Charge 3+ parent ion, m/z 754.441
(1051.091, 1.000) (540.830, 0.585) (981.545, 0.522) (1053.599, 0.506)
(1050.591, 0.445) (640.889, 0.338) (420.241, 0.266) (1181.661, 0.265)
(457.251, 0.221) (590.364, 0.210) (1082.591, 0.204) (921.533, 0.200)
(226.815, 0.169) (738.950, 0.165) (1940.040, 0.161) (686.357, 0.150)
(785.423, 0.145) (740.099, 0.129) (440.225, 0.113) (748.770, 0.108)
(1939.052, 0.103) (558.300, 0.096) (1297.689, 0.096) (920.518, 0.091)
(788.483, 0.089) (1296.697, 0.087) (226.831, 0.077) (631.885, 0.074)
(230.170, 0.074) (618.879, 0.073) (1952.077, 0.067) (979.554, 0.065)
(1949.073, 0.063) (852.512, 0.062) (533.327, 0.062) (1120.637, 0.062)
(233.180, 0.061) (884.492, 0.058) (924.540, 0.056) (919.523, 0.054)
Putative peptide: [TMTpro]-DIK[TMTpro]DVTPVVQTPANR - 99%
Modified residues: a TMTpro tag on the N-terminus and a TMTpro tag on K3
Monoisotopic mass: 2260.3036 Da
Bond coverage: 11 of 14
Protein: Uncharacterized protein (Bd3119, Q6MIN4)
Organism: Bdellovibrio bacteriovorus
Observed mass: 2260.301 Da
Residues whose order the peaks leave open: P12-R15
Assignments: 420.241: b(1), 440.225: y(4)-NH3, 457.251: y(4), 533.327: b(2), 540.830: b(4)++, 558.300: y(5), 590.364: b(5)++, 631.885: b(6)-H2O++, 640.889: b(6)++, 686.357: y(6), 738.950: b(8)++, 748.770: p-NH3+++, 785.423: y(7), 788.483: b(9)++, 852.512: b(10)++, 884.492: y(8), 921.533: y(14)++, 981.545: y(9), 1082.591: y(10), 1181.661: y(11), 1296.697: y(12)

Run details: Sample from Bdellovibrio bacteriovorus HD100. Sample details: strain: HD100 and K-12 MG1655; material: cell pellet; genotype: wild type; medium: Ca/HEPES buffer. Peptides were produced with trypsin as the protease. Data were collected on Orbitrap Fusion Lumos.